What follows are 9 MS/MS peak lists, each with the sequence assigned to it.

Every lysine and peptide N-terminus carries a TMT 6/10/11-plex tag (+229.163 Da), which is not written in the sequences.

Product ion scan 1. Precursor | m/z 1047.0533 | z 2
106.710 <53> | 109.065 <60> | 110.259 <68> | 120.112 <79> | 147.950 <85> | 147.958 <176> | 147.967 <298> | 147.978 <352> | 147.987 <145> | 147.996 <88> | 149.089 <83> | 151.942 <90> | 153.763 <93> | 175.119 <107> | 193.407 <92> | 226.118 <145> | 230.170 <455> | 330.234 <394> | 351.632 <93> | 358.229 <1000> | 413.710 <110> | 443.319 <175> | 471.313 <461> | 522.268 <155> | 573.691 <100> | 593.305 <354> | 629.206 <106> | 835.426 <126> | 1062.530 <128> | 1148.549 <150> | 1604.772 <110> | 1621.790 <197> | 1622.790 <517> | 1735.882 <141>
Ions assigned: 175.119 -> y1 +R; 522.268 -> y4 +PYS; 593.305 -> y5 +A; 835.426 -> y7 +LE; 1148.549 -> y10 +SPE; 1621.790 -> y14; 358.229 -> b1 +Q; 471.313 -> b2 +L; 1604.772 -> y14-NH3; 330.234 -> a1; 443.319 -> a2; 226.118 -> int(PQ); 230.170 -> intact tag; 1622.790 -> y14 M+1
Top candidate: QLPQFTSPELEAPYSR as its M+1 isotope (0.90)
Formula: C92[13C]4H147N22[15N]O29

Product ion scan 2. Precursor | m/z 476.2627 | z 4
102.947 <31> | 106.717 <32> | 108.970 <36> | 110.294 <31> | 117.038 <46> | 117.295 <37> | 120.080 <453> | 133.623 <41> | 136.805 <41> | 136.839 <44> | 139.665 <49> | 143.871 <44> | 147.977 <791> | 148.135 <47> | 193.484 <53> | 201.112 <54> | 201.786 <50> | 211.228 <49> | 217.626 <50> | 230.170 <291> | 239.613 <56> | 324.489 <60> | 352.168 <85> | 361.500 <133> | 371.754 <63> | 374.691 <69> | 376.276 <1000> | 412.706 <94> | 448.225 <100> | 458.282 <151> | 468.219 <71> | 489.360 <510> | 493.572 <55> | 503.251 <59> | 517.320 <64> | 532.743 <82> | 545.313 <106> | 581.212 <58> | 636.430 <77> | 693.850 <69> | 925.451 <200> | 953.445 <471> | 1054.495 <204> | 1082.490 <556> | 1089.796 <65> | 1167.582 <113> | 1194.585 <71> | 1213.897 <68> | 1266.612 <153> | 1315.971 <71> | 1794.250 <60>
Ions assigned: 376.276 -> y1 +K; 489.360 -> y2 +L; 636.430 -> y3 +F; 458.282 -> b2 +VE; 545.313 -> b3 +S; 953.445 -> b6 +LQE[Cation:Ca]; 1082.490 -> b7 +E; 1266.612 -> b9 +IA; 517.320 -> a3; 925.451 -> a6; 1054.495 -> a7; 120.080 -> F immonium; 230.170 -> intact tag
Top candidate: VESLQEEIAFLK, carrying a calcium ion in place of two protons (+37.947 Da) at an undetermined site (0.90)

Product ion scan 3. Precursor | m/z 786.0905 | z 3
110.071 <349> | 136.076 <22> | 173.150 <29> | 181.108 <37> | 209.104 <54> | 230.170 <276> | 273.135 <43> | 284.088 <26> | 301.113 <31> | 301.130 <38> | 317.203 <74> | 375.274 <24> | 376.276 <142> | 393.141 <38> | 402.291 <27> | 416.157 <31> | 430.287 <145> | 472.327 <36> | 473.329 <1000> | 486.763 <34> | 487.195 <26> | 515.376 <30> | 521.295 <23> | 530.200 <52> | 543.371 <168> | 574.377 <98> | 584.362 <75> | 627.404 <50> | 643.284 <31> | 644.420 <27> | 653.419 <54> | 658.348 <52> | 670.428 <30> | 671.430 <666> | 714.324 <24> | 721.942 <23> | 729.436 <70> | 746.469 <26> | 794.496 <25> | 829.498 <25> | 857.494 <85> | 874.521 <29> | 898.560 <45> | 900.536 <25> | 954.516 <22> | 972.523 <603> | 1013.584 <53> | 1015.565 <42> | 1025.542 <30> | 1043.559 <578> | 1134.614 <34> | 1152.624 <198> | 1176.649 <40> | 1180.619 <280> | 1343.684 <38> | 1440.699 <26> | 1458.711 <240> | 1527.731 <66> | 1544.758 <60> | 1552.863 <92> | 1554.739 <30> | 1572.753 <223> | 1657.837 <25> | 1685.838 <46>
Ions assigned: 376.276 -> y1 +K; 473.329 -> y2 +P; 574.377 -> y3 +T; 671.430 -> y4 +P; 898.560 -> y6 +NL; 1013.584 -> y7 +N[Deamidated]; 1176.649 -> y8 +Y; 317.203 -> b1 +S; 430.287 -> b2 +L; 543.371 -> b3 +L; 729.436 -> b5 +EG; 857.494 -> b6 +Q; 972.523 -> b7 +D; 1043.559 -> b8 +A; 1180.619 -> b9 +H; 1343.684 -> b10 +Y; 1458.711 -> b11 +N[Deamidated]; 1572.753 -> b12 +N; 1685.838 -> b13 +L; 653.419 -> y4-H2O; 954.516 -> b7-H2O; 1025.542 -> b8-H2O; 1440.699 -> b11-H2O; 1554.739 -> b12-H2O; 402.291 -> a2; 515.376 -> a3; 829.498 -> a6; 1015.565 -> a8; 1152.624 -> a9; 1544.758 -> a12; 1657.837 -> a13; 181.108 -> int(AH-CO); 209.104 -> int(AH); 273.135 -> int(HY-CO); 301.113 -> int(GQD); 301.130 -> int(HY); 393.141 -> int(YN[Deamidated]N); 416.157 -> int(HYN[Deamidated]); 487.195 -> int(DAHY); 530.200 -> int(HYN[Deamidated]N); 110.071 -> H immonium; 136.076 -> Y immonium; 230.170 -> intact tag
Top candidate: SLLEGQDAHYN[Deamidated]NLPTPK (0.99)
Formula: C99[13C]8H168N24[15N]2O33

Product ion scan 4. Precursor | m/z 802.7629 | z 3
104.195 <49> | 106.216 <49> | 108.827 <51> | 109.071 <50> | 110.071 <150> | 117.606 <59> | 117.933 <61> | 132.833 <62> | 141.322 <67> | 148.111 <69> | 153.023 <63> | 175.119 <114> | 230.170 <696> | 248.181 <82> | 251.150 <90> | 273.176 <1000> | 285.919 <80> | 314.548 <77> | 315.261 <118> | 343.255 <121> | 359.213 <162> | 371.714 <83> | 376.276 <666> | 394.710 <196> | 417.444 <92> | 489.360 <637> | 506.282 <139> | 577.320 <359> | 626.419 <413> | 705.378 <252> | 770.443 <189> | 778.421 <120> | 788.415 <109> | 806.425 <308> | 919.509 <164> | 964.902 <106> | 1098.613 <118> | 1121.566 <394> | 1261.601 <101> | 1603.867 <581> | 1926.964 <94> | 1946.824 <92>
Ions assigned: 376.276 -> y1 +K; 489.360 -> y2 +L; 626.419 -> y3 +H; 1098.613 -> y7; 359.213 -> b1 +E; 506.282 -> b2 +F; 577.320 -> b3 +A; 705.378 -> b4 +Q; 806.425 -> b5 +T; 919.509 -> b6 +L; 1121.566 -> b8 +SD; 788.415 -> b5-H2O; 251.150 -> int(HL); 110.071 -> H immonium; 230.170 -> intact tag
Top candidate: EFAQTLSDVSSEQQHLK as its M+1 isotope (0.99)
Formula: C99[13C]8H171N25[15N]2O35

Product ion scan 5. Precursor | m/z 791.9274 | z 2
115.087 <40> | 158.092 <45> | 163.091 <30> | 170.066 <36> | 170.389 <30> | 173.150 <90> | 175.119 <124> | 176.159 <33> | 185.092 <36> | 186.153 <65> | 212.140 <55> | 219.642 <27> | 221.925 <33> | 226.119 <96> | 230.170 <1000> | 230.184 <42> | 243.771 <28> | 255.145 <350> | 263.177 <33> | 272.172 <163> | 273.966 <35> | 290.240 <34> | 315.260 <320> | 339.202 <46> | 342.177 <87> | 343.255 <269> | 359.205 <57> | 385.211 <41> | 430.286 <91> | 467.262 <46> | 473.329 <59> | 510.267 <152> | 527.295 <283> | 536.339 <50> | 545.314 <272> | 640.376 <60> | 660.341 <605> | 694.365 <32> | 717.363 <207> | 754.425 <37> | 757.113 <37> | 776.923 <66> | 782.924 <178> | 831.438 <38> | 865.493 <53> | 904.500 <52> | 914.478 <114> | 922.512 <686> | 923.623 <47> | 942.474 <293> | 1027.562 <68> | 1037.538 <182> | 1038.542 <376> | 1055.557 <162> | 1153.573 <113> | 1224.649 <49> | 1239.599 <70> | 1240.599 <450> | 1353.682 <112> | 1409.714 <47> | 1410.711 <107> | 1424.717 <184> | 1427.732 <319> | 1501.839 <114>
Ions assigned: 175.119 -> y1 +R; 272.172 -> y2 +P; 359.205 -> y3 +S; 527.295 -> y5 +PA; 640.376 -> y6 +L; 865.493 -> y8 +PQ; 922.512 -> y9 +G; 1037.538 -> y10 +D; 1239.599 -> y12 +SD; 343.255 -> b1 +I; 430.286 -> b2 +S; 545.314 -> b3 +D; 660.341 -> b4 +D; 717.363 -> b5 +G; 942.474 -> b7 +PQ; 1055.557 -> b8 +L; 158.092 -> y1-NH3; 255.145 -> y2-NH3; 342.177 -> y3-NH3; 510.267 -> y5-NH3; 904.500 -> y9-H2O; 1038.542 -> b8-NH3; 315.260 -> a1; 914.478 -> a7; 1027.562 -> a8; 185.092 -> int(SP); 226.119 -> int(PQ); 339.202 -> int(PQL); 230.170 -> intact tag; 1240.599 -> y12 M+1
Top candidate: ISDDGPQLPASPR as its M+1 isotope (0.99)
Formula: C65[13C]4H113N18[15N]O23

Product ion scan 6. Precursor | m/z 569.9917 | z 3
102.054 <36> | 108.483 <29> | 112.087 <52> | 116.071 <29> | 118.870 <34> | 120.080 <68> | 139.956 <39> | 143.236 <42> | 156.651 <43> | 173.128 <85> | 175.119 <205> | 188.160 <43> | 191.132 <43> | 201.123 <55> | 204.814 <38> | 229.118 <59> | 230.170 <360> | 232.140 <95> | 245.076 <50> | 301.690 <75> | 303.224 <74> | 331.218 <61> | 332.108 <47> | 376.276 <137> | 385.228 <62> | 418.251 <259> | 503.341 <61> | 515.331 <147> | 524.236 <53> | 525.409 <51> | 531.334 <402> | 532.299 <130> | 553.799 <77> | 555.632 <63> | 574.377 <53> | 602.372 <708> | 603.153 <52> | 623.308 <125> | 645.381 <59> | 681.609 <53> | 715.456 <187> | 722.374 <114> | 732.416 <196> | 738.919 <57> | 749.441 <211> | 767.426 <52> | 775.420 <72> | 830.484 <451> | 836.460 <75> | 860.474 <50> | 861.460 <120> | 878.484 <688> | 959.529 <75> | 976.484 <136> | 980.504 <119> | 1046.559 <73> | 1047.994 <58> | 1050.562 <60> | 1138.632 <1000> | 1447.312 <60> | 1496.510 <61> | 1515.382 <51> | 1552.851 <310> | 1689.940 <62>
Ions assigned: 175.119 -> y1 +R; 232.140 -> y2 +G; 749.441 -> y6; 878.484 -> y7 +E; 553.799 -> y9++ +LD; 331.218 -> b1 +T; 418.251 -> b2 +S; 531.334 -> b3 +L; 602.372 -> b4 +A; 715.456 -> b5 +L; 830.484 -> b6 +D; 959.529 -> b7 +E; 1046.559 -> b8 +S; 738.919 -> b11++ +LFR[Methyl]; 767.426 -> b12++ +G; 385.228 -> y3-NH3; 532.299 -> y4-NH3; 645.381 -> y5-NH3; 732.416 -> y6-NH3; 860.474 -> y7-H2O; 861.460 -> y7-NH3; 976.484 -> y8-NH3; 303.224 -> a1; 503.341 -> a3; 574.377 -> a4; 173.128 -> int(SL-CO); 201.123 -> int(SL); 229.118 -> int(LD); 245.076 -> int(DE); 332.108 -> int(DES); 102.054 -> E immonium; 112.087 -> R-NH3 immonium; 120.080 -> F immonium; 230.170 -> intact tag
Top candidate: TSLALDESLFR[Methyl]GR (0.90)
Formula: C72[13C]4H127N20[15N]O23

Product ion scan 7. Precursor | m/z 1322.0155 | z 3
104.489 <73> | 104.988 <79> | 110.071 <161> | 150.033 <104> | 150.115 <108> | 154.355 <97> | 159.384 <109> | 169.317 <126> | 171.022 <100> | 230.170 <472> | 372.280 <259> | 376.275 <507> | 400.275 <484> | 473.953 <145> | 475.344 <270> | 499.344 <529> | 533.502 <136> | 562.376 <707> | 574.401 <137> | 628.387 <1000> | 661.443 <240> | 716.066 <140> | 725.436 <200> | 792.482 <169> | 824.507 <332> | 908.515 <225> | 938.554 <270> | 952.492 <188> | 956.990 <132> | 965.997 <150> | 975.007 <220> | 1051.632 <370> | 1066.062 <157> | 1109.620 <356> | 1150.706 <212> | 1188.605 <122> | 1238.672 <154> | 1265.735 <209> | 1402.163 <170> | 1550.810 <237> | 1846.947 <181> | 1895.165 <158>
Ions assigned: 376.275 -> y1 +K; 475.344 -> y2 +V; 562.376 -> y3 +S; 661.443 -> y4 +V; 792.482 -> y5 +M; 1109.620 -> y8 +GPY; 1238.672 -> y9 +E; 1550.810 -> y12 +PSQ; 400.275 -> b2 +GL; 499.344 -> b3 +V; 628.387 -> b4 +E; 725.436 -> b5 +P; 824.507 -> b6 +V; 938.554 -> b7 +N; 1051.632 -> b8 +I; 1150.706 -> b9 +V; 1265.735 -> b10 +D; 1846.947 -> b16; 965.997 -> b17-NH3++; 372.280 -> a2; 110.071 -> H immonium; 230.170 -> intact tag
Top candidate: GLVEPVNIVDNGDGTHTVTYTPSQEGPYMVSVK as its M+2 isotope (0.95)
Formula: C169[13C]8H279N41[15N]2O57S

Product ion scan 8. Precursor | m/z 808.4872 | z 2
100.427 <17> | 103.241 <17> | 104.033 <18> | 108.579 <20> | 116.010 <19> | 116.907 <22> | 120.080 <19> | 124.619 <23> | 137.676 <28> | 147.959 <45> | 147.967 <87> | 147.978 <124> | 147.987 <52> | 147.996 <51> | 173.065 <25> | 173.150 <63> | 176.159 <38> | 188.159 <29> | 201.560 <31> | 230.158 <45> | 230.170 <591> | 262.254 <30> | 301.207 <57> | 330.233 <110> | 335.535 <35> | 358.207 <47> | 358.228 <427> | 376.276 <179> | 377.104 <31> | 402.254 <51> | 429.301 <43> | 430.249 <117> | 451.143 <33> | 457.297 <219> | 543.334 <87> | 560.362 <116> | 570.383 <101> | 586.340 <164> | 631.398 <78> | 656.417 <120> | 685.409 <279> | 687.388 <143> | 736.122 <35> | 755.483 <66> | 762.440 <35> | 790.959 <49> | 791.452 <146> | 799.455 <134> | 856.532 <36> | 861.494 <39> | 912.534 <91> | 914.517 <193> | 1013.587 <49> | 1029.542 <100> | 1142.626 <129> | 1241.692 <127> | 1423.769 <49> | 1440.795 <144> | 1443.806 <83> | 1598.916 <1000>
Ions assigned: 376.276 -> y1 +K; 560.362 -> y3 +PS; 631.398 -> y4 +A; 861.494 -> y6 +TE; 301.207 -> b1 +A; 430.249 -> b2 +E; 543.334 -> b3 +L; 656.417 -> b4 +L; 755.483 -> b5 +V; 856.532 -> b6 +T; 402.254 -> a2; 230.170 -> intact tag
Top candidate: AELLVTEAPSK (0.90)
Formula: C67[13C]8H128N14[15N]2O22

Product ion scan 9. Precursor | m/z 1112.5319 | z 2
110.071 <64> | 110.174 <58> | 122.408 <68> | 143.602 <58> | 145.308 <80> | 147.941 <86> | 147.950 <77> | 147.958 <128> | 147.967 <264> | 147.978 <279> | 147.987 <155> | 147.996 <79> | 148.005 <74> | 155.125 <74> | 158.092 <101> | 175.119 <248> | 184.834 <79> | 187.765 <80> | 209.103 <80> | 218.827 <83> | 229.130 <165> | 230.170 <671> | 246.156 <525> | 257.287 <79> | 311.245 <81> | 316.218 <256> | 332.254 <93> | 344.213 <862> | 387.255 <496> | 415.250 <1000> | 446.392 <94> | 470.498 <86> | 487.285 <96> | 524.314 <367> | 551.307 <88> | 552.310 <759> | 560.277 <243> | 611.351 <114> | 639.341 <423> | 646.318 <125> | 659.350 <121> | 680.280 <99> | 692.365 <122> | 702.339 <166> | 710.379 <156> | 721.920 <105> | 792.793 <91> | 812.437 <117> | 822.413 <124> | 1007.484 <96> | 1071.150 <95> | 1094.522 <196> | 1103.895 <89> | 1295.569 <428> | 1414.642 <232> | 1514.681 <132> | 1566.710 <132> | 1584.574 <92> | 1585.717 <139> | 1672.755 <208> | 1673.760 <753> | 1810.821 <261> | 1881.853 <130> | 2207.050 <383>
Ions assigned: 175.119 -> y1 +R; 246.156 -> y2 +A; 560.277 -> y6; 659.350 -> y7 +V; 822.413 -> y8 +Y; 1007.484 -> y10 +GQ; 1094.522 -> y11 +S; 1514.681 -> y14 +TTW[Dioxidation]; 1585.717 -> y15 +A; 1672.755 -> y16 +S; 344.213 -> b1 +N; 415.250 -> b2 +A; 552.310 -> b3 +H; 639.341 -> b4 +S; 710.379 -> b5 +A; 158.092 -> y1-NH3; 229.130 -> y2-NH3; 1295.569 -> y12-NH3; 692.365 -> b5-H2O; 316.218 -> a1; 387.255 -> a2; 524.314 -> a3; 209.103 -> int(AH); 110.071 -> H immonium; 230.170 -> intact tag
Top candidate: NAHSATTW[Dioxidation]SGQYVGGAEAR (0.85); else other (0.15)
Formula: C91[13C]4H143N28[15N]O33

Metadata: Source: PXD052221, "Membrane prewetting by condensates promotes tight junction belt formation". Origin (species): Canis lupus familiaris. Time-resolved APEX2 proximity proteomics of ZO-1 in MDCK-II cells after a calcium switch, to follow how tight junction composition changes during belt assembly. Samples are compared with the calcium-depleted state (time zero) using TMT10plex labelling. Digested with trypsin. Data acquired on Orbitrap Fusion Lumos.